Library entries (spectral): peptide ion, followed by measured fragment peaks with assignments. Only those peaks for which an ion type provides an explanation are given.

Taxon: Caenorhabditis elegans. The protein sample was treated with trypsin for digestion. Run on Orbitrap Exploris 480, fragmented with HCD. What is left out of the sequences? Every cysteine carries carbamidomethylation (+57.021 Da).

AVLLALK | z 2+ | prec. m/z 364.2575
129.102 8 y1-H2O
130.087 6 y1-NH3
143.117 100 a2
147.112 15 y1
171.112 33 b2
185.127 5 internal LA
199.179 4 internal LL-CO
227.174 11 internal LL
260.195 17 y2
284.197 4 b3
298.211 29 internal LLA
331.231 23 y3
444.317 24 y4
557.400 68 y5
656.463 3 y6
Confidence: 0.99

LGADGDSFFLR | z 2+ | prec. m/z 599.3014
120.080 51 immonium F
143.117 15 a2
171.112 90 b2
175.118 54 y1
242.149 33 b3
244.092 12 internal GAD
288.202 12 y2
357.176 13 b4
582.338 19 y4
590.290 12 precursor-H2O^2
669.367 46 y5
784.394 21 y6
841.418 61 y7
956.437 76 y8
1027.476 45 y9
1066.488 9 y10-H2O
1084.501 100 y10
Confidence: 0.99

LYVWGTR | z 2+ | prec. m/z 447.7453
136.075 67 immonium Y
158.091 3 y1-NH3
159.091 3 immonium W
175.118 9 y1
235.143 5 internal YV-CO
249.159 81 a2
258.160 3 internal VW-CO
259.139 2 y2-NH3
260.137 2 y4^2
263.137 2 internal YV
276.163 2 y2
277.153 37 b2
286.154 4 internal VW
316.160 4 y3-NH3
333.186 23 y3
502.240 6 y4-NH3
519.265 64 y4
618.332 100 y5
781.397 32 y6
Confidence: 0.99

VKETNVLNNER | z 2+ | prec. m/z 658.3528
175.118 22 y1
228.170 17 b2
532.251 29 y4
608.819 49 y10^2
645.324 34 y5
649.331 17 precursor-H2O^2
744.396 28 y6
858.445 21 y7
959.478 49 y8
1088.526 100 y9
Confidence: 0.99

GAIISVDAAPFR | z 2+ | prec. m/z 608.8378
120.080 2 immonium F
129.066 2 b2
159.111 2 internal SV-CO
173.127 3 internal IS-CO
175.118 5 y1
187.107 2 internal SV
199.180 11 internal II-CO
201.123 5 internal IS
214.154 4 a3
227.175 4 internal II
242.148 57 b3
327.238 5 a4
355.231 5 b4
402.212 9 y3-NH3
419.239 15 y3
424.253 2 b5-H2O
442.266 3 b5
473.253 2 y4-NH3
490.274 12 y4
561.311 28 y5
676.337 37 y6
775.405 25 y7
844.423 2 y8-H2O
862.437 100 y8
975.521 39 y9
1088.609 3 y10
Confidence: 0.99